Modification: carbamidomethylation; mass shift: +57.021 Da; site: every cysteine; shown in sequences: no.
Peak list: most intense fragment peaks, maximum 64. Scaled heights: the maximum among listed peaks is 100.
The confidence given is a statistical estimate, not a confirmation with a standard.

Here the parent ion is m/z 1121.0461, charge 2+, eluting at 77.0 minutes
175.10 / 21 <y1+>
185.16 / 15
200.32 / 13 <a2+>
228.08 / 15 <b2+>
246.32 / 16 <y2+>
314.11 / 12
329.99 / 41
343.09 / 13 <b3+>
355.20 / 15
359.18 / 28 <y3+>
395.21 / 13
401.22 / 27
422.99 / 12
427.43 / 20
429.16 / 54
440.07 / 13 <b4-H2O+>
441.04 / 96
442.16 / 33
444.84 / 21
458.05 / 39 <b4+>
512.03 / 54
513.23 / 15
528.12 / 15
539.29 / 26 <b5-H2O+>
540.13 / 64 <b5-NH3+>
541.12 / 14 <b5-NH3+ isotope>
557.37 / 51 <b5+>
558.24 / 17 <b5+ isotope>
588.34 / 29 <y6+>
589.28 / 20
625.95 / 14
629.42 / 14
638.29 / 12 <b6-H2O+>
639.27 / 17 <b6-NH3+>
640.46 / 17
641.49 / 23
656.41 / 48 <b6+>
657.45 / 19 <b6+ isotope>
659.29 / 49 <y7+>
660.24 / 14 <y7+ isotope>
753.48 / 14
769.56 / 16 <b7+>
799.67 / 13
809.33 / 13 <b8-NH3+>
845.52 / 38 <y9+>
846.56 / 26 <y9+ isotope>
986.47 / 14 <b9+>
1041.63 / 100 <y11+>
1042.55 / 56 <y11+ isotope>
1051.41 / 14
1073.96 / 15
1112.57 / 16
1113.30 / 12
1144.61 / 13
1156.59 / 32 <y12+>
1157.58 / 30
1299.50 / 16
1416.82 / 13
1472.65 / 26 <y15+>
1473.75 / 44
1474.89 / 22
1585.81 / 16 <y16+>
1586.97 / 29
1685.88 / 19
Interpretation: QVDDVVLGCVDPVGEAGGDIAR, almost certain, 99%
Matched intensity: 52% | Bond coverage: 15 of 21 | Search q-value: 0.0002 | Observed mass: 2240.078 Da | Order taken from the database: Q1-V2, G8-C9, P12-V13, G14-E15, G17-D19

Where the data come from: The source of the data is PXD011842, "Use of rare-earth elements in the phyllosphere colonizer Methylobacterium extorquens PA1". This sample is of Methylorubrum extorquens PA1 origin. Conditions of this sample: strain: PA1; material: bacterial cells. Digestion was done with trypsin. MS2 spectra: HCD, acquired on Orbitrap Fusion. Expect fragment mass errors of up to 0.5 m/z.